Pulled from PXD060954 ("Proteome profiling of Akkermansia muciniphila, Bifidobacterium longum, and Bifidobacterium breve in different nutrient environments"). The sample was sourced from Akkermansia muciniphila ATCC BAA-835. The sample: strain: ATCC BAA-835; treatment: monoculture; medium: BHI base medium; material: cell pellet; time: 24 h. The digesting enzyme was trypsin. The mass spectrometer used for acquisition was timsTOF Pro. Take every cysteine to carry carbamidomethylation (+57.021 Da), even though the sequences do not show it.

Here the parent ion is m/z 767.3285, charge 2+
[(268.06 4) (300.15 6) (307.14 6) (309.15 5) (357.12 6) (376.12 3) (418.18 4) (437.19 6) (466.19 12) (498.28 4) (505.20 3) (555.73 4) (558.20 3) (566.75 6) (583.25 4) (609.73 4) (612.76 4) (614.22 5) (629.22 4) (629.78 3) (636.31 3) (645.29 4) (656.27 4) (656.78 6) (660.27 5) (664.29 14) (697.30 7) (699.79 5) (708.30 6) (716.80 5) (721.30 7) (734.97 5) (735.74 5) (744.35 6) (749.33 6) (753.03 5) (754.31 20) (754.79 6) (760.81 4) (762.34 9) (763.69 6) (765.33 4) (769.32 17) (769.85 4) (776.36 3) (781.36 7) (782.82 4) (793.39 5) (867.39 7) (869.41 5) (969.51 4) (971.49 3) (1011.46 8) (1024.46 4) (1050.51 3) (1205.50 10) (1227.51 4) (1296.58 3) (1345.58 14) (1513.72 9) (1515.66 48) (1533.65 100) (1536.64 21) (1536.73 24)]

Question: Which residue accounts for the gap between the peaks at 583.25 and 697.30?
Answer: The distance between the peaks is 114.05, which fits the residue mass of asparagine (N), 114.04.

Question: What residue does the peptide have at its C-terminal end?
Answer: Lysine, written K.

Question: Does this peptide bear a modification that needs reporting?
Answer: Yes (oxidation to kynurenine on W4).

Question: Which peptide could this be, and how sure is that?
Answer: {"TSSW[Trp->Kynurenin]GGSLGNFECK": "90%"}

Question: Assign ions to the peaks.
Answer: y2 at 307.14, y3-H2O at 418.18, b4 at 466.19, b5-H2O at 505.20, y4 at 583.25, y11++ at 629.78, y12-H2O++ at 664.29, y5 at 697.30, y13-NH3++ at 708.30, y13++ at 716.80, y6 at 754.31, b8-H2O at 762.34, y7 at 867.39, y9 at 1011.46, b12 at 1227.51, y12 at 1345.58, parent at 1533.65